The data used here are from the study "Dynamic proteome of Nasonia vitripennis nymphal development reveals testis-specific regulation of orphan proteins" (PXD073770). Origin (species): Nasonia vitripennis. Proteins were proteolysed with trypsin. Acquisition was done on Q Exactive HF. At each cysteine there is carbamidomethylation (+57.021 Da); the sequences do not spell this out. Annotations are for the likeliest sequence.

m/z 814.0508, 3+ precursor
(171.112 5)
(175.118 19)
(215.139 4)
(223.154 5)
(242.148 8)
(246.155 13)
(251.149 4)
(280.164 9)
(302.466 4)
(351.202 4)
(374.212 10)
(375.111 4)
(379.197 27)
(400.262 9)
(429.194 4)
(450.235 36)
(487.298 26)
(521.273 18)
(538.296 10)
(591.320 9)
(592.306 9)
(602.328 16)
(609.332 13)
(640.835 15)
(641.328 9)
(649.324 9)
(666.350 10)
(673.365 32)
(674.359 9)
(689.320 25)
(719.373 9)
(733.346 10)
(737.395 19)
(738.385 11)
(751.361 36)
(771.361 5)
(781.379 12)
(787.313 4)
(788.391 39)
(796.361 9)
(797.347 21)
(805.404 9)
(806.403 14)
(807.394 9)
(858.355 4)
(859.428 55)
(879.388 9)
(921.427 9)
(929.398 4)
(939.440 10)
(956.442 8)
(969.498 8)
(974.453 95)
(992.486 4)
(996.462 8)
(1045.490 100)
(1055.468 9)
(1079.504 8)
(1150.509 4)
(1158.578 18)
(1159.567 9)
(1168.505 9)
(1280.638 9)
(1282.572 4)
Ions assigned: y1 +R at 175.12 | y2 +A at 246.16 | y3 +Q at 374.21 | y4 +L at 487.30 | y5 +D at 602.33 | y6 +A at 673.37 | y7 +D at 788.39 | y8 +A at 859.43 | y9 +D at 974.45 | y10 +A at 1045.49 | y11 +L at 1158.58 | y15^2 at 751.36 | b6 at 538.30 | b7 +A at 609.33 | b8 +G at 666.35 | b9 +A at 737.40 | b11 +SD at 939.44 | b12 +G at 996.46 | b14 +DG at 1168.51 | b15 +N at 1282.57 | y7-17 at 771.36 | y9-18 at 956.44 | y18-17^2 at 879.39 | b4-17 at 379.20 | b5-17 at 450.24 | b6-17 at 521.27 | b7-18 at 591.32 | b7-17 at 592.31 | b8-17 at 649.32 | b9-18 at 719.37 | b10-18 at 806.40 | b10-17 at 807.39 | b11-18 at 921.43 | b14-18 at 1150.51 | internal VA at 171.11 | internal LQ at 242.15
First choice: QPVAAAAGASDGDGNLADADADLQAR
Estimated confidence: almost certain
Modified residues: none; Theoretical neutral mass: 2439.1262 Da; Protein's organism: Nasonia vitripennis